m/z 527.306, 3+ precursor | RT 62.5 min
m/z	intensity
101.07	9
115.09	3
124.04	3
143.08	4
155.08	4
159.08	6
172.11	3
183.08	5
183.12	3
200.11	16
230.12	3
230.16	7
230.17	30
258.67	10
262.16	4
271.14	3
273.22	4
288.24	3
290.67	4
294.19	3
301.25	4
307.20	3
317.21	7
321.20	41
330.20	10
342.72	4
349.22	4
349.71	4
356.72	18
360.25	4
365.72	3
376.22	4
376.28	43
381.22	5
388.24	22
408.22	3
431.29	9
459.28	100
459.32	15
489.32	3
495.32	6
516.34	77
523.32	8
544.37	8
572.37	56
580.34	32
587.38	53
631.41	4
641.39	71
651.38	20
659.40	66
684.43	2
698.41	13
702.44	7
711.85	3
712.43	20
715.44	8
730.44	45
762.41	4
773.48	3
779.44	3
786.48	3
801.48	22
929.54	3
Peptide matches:
1. (+229.16)-SAAISAAQAGM(+15.99)K(+229.16) (prob. 99%)
Modifications: a TMT 6/10/11-plex tag on the N-terminus, oxidation on M11 and a TMT 6/10/11-plex tag on K12; Theoretical neutral mass: 1578.8805 Da; Neutral mass: 1578.896 Da; Residues whose order the peaks leave open: none
Fragment ions: 101.07: imm(Q), 115.09: int(AA-CO), 143.08: int(AA), 159.08: int(SA), 172.11: int(AQ-CO), 200.11: int(AQ), 230.12: int(SAA), 230.16: y2-CH4SO^2, 230.17: whole tag, 258.67: y3-CH4SO^2, 262.16: y2^2, 271.14: int(AAQ), 290.67: y3^2, 317.21: b1, 360.25: a2, 376.28: y1, 388.24: b2, 431.29: a3, 459.28: b3, 459.32: y2-CH4SO, 516.34: y3-CH4SO, 523.32: y2, 544.37: a4, 572.37: b4, 580.34: y3, 587.38: y4-CH4SO, 631.41: a5, 641.39: b5-H2O, 651.38: y4, 659.40: b5, 702.44: a6, 712.43: b6-H2O, 715.44: y5-CH4SO, 730.44: b6, 762.41: y5-NH3, 773.48: a7, 779.44: y5, 786.48: y6-CH4SO, 801.48: b7, 929.54: b8

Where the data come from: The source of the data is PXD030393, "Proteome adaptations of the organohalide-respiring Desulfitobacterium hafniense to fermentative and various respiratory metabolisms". The origin of the sample is Desulfitobacterium hafniense DCB-2. Conditions of this sample: strain: DCB-2; material: cells; extract: OFF-Gel peptide fraction; fraction: 12. The peptides come from proteins digested with trypsin. The mass spectrometer used was Orbitrap Fusion Lumos, with HCD as the fragmentation method.